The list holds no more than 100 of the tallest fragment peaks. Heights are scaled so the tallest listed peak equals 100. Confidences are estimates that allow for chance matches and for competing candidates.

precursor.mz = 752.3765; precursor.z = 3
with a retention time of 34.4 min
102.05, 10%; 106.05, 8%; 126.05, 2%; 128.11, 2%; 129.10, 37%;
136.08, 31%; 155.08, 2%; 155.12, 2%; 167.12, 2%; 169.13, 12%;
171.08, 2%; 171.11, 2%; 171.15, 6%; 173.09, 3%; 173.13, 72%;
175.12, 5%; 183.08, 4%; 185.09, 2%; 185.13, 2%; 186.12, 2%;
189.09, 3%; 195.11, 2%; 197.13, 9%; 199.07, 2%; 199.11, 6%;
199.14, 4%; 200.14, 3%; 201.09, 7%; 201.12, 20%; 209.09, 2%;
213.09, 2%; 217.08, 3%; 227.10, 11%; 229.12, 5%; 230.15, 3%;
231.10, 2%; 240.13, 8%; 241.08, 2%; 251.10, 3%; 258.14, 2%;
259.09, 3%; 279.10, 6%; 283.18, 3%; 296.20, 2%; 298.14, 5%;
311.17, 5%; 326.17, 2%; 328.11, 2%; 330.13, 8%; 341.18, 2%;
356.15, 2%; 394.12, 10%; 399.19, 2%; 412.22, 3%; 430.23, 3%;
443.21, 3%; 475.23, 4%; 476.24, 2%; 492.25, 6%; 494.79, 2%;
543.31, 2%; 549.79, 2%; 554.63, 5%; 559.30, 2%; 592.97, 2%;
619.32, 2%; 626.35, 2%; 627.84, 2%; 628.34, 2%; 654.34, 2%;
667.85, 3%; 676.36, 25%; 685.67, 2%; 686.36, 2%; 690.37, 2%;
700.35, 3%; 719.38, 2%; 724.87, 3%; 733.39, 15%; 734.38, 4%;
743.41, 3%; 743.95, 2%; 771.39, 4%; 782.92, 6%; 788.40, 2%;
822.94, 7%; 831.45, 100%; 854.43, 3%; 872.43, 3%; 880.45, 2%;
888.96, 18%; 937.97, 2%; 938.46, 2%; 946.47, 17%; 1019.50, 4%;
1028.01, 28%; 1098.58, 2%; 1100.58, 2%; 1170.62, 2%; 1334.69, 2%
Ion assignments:
175.12  y1
492.25  y4
719.38  y6
494.79  y8^2+
559.30  y9^2+
627.84  y10^2+
676.36  y11^2+
733.39  y12^2+
782.92  y13^2+
831.45  y14^2+
888.96  y15^2+
946.47  y16^2+
1028.01  y17^2+
685.67  y17^3+
201.12  b2
475.23  y4-17
1100.58  y9-17
619.32  y10-17^2+
1334.69  y11-17
667.85  y11-17^2+
724.87  y12-17^2+
822.94  y14-17^2+
880.45  y15-17^2+
937.97  y16-17^2+
1019.50  y17-17^2+
173.13  a2
155.08  int. PG
169.13  int. PV-28
185.09  int. DP-28
197.13  int. PV
213.09  int. DP
251.10  int. YD-28
279.10  int. YD
311.17  int. PVN
328.11  int. DDP
394.12  int. YDD
102.05  immonium E
136.08  immonium Y
628.34  y10^2+ isotope
Suggested sequence: SIYDDPVNPHERINIPGYR (prob. 0.99)
Mods: none; Molecular formula: C100H151N29O31; Theoretical neutral mass: 2254.1131 Da; Intensity explained: 66%; Backbone bonds with an ion: 13 of 18; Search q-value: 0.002; Neutral mass: 2254.108 Da; Order taken from the database: S1-I2, R12-I13, N14-I15, P16-Y18

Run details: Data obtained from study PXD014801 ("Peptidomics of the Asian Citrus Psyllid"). Biological source: Diaphorina citri. The peptides were measured without protease digestion. The instrument in this experiment was Orbitrap Fusion Lumos.